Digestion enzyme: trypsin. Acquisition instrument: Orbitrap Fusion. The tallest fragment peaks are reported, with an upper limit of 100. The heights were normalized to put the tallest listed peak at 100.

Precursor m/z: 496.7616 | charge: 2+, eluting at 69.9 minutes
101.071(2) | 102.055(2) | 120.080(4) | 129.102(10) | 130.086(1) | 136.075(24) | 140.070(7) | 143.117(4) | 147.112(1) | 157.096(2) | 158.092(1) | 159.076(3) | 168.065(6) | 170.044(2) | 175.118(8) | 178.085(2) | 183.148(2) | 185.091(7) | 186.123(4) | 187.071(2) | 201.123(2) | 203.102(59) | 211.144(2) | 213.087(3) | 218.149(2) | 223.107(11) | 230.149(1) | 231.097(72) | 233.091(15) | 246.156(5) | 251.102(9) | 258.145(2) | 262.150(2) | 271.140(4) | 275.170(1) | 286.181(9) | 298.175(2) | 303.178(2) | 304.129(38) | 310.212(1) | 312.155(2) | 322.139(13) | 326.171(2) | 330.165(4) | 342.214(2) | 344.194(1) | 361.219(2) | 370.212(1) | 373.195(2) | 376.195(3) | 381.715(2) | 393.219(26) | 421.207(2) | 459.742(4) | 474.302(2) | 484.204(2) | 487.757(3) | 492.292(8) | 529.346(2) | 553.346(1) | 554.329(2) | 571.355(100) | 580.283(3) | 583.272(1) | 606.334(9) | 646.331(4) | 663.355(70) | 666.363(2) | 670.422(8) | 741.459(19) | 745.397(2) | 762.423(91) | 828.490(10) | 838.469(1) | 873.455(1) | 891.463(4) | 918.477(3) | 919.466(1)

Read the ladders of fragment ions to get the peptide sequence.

Precursor at m/z 496.7616 and 2+, hence neutral mass 991.509 Da.

y ions, from the C-terminus, starting at water plus a proton (19.018):
y1 175.118: +156.100 = R
y2 246.156: +71.038 = A
y3 393.219: +147.063 = F
y4 492.292: +99.073 = V
y5 606.334: +114.042 = N
y6 663.355: +57.021 = G
y7 762.423: +99.068 = V
y8 891.463: +129.040 = E
Interval from the last y ion to the full peptide (MH+): 101.05 = T

From a start of one proton (1.007), the b ions read from the N-terminal end:
b2 231.097: +230.090 = a gap that may be E + T, or M + V (this step gives no order)
b3 330.165: +99.068 = V

Answer: the peptide is TEVGNVFAR, with calculated mass 991.509 Da.

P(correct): 99%
What each peak is: 102.055: imm(E); 120.080: imm(F); 129.102: int(VG-CO); 157.096: int(VG); 158.092: y1-NH3; 175.118: y1; 203.102: a2; 213.087: b2-H2O; 231.097: b2; 246.156: y2; 271.140: int(VGN); 312.155: b3-H2O; 330.165: b3; 376.195: y3-NH3; 381.715: y7++; 393.219: y3; 484.204: b5-NH3; 487.757: prec-H2O++; 492.292: y4; 583.272: b6-NH3; 606.334: y5; 646.331: y6-NH3; 663.355: y6; 745.397: y7-NH3; 762.423: y7; 873.455: y8-H2O; 891.463: y8
Likely co-fragmented peptide: YSAVPIVSR, charge 2, m/z 496.28; its peaks: 251.102: b2; 262.150: y2; 322.139: b3; 361.219: y3; 421.207: b4; 474.302: y4; 571.355: y5; 670.422: y6; 741.459: y7; 828.490: y8